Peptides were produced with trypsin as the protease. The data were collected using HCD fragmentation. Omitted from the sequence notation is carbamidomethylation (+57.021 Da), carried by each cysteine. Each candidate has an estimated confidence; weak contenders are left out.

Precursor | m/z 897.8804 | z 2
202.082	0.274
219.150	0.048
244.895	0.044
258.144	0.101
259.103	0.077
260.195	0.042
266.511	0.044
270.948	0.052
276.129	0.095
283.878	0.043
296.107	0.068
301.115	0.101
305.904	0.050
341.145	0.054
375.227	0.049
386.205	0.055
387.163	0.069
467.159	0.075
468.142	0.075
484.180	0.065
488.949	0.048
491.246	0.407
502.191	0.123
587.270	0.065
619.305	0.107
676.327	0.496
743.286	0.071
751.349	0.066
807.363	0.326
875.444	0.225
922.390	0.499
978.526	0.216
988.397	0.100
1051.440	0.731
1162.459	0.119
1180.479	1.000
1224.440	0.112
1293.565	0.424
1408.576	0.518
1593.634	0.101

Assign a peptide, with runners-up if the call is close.
1. NSGQN(deam)LEEDMGQSEQK: 98%

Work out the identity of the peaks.
* 202.082 = b2+
* 258.144 = y2-NH3+
* 259.103 = b3+
* 301.115 = int. GQN(deam)
* 386.205 = y3-H2O+
* 387.163 = b4+
* 484.180 = b5-H2O+
* 491.246 = y4+
* 502.191 = b5+
* 619.305 = y5+
* 676.327 = y6+
* 807.363 = y7+
* 922.390 = y8+
* 988.397 = b9+
* 1051.440 = y9+
* 1162.459 = y10-H2O+
* 1180.479 = y10+
* 1293.565 = y11+
* 1408.576 = y12+

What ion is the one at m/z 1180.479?
m/z 1180.479 is y10+: the last 10 residues (EEDMGQSEQK), charge 1+.

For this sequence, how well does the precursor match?
Theory gives m/z 897.8760; the error is then +4.9 ppm.

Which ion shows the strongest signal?
m/z: 1180.479 | Ion: y10+ | Description: the last 10 residues (EEDMGQSEQK), charge 1+

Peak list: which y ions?
y4, y5, y6, y7, y8, y9, y10, y11 and y12.